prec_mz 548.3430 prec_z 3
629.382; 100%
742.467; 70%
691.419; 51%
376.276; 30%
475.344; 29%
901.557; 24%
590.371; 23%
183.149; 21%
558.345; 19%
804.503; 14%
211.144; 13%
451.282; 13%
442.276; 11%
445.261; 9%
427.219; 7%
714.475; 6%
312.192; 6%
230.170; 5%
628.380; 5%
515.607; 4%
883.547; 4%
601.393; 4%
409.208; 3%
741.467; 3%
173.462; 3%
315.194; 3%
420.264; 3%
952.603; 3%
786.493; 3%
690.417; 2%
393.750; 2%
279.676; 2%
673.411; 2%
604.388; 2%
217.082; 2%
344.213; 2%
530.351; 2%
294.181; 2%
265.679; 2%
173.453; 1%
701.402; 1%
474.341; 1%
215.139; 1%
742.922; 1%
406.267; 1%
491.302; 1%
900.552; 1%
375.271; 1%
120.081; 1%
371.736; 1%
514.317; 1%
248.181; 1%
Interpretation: [TMT6plex]-NTLAIPLTDVK[TMT6plex]
Probability: 99%
Other possibilities: n/a
Error: +0.0 ppm
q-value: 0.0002
Protein match: Protein-glutamine gamma-glutamyltransferase 4 (TGM4, P49221)
Position in protein: 611-621
Taxon: Homo sapiens
Measured neutral mass: 1642.007 Da
Marked peaks: 183.149 is int. IP-CO, 211.144 is int. IP, 215.139 is int. TL, 217.082 is int. TD, 230.170 is cleaved tag, 294.181 is int. PLT-H2O, 312.192 is int. PLT, 344.213 is b_1, 376.276 is y_1, 393.750 is y_5-H2O(2+), 427.219 is int. PLTD, 442.276 is y_6-H2O(2+), 445.261 is b_2, 451.282 is y_6(2+), 475.344 is y_2, 530.351 is a_3, 558.345 is b_3, 590.371 is y_3, 629.382 is b_4, 673.411 is y_4-H2O, 691.419 is y_4, 714.475 is a_5, 742.467 is b_5, 786.493 is y_5-H2O, 804.503 is y_5, 883.547 is y_6-H2O, 901.557 is y_6, 952.603 is b_7

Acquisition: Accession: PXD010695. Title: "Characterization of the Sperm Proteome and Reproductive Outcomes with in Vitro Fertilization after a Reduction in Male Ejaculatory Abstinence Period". organism=Homo sapiens. Experimental condition: material: sperm from semen; clinical group: normal. Protease for the digest: trypsin. Which instrument and fragmentation? Orbitrap Fusion and HCD.